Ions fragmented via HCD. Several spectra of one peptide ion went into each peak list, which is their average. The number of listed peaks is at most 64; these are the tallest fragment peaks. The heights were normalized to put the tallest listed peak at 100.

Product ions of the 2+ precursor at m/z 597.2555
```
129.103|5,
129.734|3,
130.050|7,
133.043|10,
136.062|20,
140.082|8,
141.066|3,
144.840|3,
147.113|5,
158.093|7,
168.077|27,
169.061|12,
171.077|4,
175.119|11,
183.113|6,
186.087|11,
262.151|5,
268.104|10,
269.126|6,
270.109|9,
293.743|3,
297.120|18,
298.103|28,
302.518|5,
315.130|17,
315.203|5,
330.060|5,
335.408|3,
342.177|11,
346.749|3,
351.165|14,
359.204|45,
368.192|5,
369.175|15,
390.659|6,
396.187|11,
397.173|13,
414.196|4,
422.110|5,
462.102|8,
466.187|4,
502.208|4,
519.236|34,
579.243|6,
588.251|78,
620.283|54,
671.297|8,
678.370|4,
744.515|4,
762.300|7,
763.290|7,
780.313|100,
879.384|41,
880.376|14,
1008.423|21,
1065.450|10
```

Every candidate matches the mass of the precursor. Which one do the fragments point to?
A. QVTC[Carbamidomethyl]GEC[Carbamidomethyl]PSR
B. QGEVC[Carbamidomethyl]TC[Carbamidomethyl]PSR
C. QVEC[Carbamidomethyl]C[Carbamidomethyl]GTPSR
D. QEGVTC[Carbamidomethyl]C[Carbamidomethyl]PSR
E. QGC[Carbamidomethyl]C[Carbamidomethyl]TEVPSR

Final answer: B, QGEVC[Carbamidomethyl]TC[Carbamidomethyl]PSR. Ion types: b and y; matched: 5 for A, 13 for B, 4 for C, 10 for D and 6 for E.

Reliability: 0.99
Identified fragments:
133.04,imm C(cam)
158.09,a2
168.08,b2-H2O
169.06,b2-NH3
175.12,y1
186.09,b2
262.15,y2
297.12,b3-H2O
298.10,b3-NH3
315.13,b3
342.18,y3-NH3
359.20,y3
390.66,y6(2+)
396.19,b4-H2O
397.17,b4-NH3
414.20,b4
422.11,C[Carbamidomethyl]TC[Carbamidomethyl] internal
502.21,y4-NH3
519.24,y4
588.25,parent-H2O(2+)
620.28,y5
762.30,y6-H2O
763.29,y6-NH3
780.31,y6
879.38,y7
880.38,y7+i
1008.42,y8
1065.45,y9